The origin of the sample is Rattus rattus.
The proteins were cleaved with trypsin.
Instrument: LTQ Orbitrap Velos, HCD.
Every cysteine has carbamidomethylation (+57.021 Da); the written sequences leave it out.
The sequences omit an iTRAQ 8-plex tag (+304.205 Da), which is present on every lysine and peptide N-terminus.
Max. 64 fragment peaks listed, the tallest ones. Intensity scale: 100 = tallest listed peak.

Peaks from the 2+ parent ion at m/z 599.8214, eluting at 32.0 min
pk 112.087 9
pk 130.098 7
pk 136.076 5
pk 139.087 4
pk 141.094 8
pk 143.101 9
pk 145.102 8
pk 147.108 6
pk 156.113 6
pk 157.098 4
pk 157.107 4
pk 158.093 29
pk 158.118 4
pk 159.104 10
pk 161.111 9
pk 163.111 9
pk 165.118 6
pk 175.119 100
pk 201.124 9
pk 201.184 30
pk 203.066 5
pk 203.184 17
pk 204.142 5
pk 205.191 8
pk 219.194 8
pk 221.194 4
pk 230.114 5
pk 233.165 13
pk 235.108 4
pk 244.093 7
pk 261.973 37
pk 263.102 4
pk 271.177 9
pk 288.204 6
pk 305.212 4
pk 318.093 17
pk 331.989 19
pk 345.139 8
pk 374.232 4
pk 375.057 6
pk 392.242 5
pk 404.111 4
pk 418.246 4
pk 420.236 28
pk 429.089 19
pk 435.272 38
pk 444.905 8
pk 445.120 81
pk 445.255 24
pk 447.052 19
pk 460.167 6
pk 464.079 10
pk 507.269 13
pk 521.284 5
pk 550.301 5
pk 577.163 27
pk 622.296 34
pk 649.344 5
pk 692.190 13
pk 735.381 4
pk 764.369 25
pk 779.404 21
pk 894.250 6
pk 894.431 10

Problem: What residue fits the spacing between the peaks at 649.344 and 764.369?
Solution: Delta = 115.025; match: aspartate (D) (residue mass 115.027).

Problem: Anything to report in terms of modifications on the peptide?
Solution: No, nothing to report.

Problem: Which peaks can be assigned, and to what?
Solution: 112.087: imm(R-NH3), 157.107: y1-H2O, 158.093: y1-NH3, 175.119: y1, 271.177: y2-NH3, 288.204: y2, 305.212: whole tag, 345.139: int TQD, 392.242: a1, 418.246: y3-NH3, 420.236: b1, 435.272: y3, 521.284: b2, 550.301: y4, 649.344: b3, 764.369: b4, 779.404: y6, 894.431: b5-NH3

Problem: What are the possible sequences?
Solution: DTQDFIR, 99%

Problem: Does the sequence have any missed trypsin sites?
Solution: None were missed.